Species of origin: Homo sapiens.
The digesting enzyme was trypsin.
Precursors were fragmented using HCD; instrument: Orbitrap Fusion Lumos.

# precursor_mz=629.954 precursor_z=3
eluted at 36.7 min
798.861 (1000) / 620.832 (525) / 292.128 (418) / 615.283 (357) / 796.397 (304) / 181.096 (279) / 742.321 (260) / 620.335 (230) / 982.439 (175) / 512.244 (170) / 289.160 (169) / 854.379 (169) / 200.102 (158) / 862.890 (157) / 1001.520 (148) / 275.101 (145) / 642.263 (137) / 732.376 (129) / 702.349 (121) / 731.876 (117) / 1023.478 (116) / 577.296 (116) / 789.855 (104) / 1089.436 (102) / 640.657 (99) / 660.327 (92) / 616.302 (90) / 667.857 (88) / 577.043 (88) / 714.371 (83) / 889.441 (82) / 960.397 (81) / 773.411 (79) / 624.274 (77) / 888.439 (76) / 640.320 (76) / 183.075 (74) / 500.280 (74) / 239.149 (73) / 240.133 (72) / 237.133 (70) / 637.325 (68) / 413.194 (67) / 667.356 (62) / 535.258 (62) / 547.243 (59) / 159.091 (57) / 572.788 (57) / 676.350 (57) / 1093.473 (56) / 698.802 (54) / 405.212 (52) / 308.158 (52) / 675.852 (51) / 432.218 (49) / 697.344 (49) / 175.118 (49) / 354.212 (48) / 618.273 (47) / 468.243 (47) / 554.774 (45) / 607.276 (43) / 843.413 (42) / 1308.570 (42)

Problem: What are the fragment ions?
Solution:
  175.118 y1
  275.101 b2-NH3
  289.160 y2
  292.128 b2
  405.212 b3
  615.283 y5
  624.274 precursor-NH3+++
  642.263 y10++
  698.802 y11++
  742.321 y12++
  789.855 y13-H2O++
  798.861 y13++
  854.379 y14-NH3++
  862.890 y14++
  960.397 y8
  1089.436 y9

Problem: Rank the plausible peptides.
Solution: YQLSIH[Carbamidomethyl]ETEDPNDNR
Confidence: probable

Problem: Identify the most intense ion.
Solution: Peak m/z 798.861 -> y13++: the last 13 residues (LSIHETEDPNDNR), charge 2+.

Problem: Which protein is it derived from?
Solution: Sodium/potassium-transporting ATPase subunit alpha-3 (ATP1A3, P13637), residues 478 to 492.

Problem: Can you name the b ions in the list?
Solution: b2 and b3.